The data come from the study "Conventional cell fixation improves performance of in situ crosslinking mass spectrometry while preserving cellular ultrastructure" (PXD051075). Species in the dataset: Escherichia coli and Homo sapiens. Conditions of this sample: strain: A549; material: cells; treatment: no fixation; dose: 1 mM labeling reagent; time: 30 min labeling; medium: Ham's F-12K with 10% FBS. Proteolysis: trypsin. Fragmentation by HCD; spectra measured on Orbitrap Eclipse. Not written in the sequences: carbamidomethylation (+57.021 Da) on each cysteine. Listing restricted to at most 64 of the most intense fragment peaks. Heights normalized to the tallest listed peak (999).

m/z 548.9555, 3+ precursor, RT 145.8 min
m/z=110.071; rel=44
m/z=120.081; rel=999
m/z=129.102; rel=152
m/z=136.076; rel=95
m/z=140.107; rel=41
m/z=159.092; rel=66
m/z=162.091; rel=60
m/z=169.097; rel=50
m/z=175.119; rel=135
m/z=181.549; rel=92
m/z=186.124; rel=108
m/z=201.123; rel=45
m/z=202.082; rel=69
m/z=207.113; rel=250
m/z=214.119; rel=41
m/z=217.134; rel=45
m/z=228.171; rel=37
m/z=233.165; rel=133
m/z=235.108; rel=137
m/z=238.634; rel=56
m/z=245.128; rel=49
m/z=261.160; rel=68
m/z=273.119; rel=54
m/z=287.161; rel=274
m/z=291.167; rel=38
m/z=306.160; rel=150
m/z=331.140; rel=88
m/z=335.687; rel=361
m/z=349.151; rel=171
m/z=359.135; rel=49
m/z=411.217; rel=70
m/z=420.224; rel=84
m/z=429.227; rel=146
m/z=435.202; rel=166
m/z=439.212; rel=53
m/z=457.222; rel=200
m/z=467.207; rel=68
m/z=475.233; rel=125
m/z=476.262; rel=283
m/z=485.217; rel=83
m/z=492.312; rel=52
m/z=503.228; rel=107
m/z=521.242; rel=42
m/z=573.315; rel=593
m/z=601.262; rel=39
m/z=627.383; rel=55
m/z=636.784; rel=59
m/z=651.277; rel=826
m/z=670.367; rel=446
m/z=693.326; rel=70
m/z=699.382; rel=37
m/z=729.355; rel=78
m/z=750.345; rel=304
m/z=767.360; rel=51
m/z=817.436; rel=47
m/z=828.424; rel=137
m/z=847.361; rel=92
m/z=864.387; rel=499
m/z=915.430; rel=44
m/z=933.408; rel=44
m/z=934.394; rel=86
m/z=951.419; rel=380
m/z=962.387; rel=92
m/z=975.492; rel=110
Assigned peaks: y1 +R (175.119), y4 +PFG (476.262), y4++ (238.634), y5 +P (573.315), y5++ (287.161), y6 +P (670.367), y6++ (335.687), y7 +F (817.436), b2 +VK (228.171), b6 (699.382), b7 +E (828.424), b8 +F (975.492), int. WGD (359.135), immonium F (120.081), immonium W (159.092)
Top hit: VKWGDIEFPPPFGR
Estimated probability: 99%
Mods: none
Explained intensity: 38%
Bonds covered: 7 of 13
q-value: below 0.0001
Protein: ATP-citrate synthase (ACLY, P53396)
Position in protein: 231-244
Precursor neutral mass: 1643.845 Da